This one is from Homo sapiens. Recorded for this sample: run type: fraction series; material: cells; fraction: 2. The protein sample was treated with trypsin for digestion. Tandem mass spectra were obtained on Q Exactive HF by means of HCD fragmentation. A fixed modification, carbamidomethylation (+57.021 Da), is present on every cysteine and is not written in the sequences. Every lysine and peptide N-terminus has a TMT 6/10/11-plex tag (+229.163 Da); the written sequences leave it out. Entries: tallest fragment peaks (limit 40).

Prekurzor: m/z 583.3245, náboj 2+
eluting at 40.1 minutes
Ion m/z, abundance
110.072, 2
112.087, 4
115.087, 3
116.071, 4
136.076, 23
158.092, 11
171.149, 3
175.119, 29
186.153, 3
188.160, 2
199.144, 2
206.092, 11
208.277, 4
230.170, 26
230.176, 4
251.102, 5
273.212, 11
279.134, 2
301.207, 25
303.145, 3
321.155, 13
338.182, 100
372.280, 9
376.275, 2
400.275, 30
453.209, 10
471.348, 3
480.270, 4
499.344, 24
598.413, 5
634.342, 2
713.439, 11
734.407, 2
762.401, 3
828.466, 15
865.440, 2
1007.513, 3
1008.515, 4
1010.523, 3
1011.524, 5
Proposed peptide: AVVVDDYR (firm, 99%)
Mods: only the fixed ones
Precursor mass error: +0.2 ppm
Share of listed intensity explained: 83%
Protein's organism: Homo sapiens
Precursor neutral mass: 1164.634 Da
Interpreted peaks: {"imm. R-NH3": 112.087, "imm. Y": 136.076, "y1-NH3+": 158.092, "internal-VV-CO": 171.149, "y1+": 175.119, "internal-VV": 199.144, "tag ion": 230.170, "a1+": 273.212, "b1+": 301.207, "y2-NH3+": 321.155, "y2+": 338.182, "a2+": 372.280, "b2+": 400.275, "y3+": 453.209, "a3+": 471.348, "b3+": 499.344, "b4+": 598.413, "b5+": 713.439, "b6+": 828.466, "y7+": 865.440}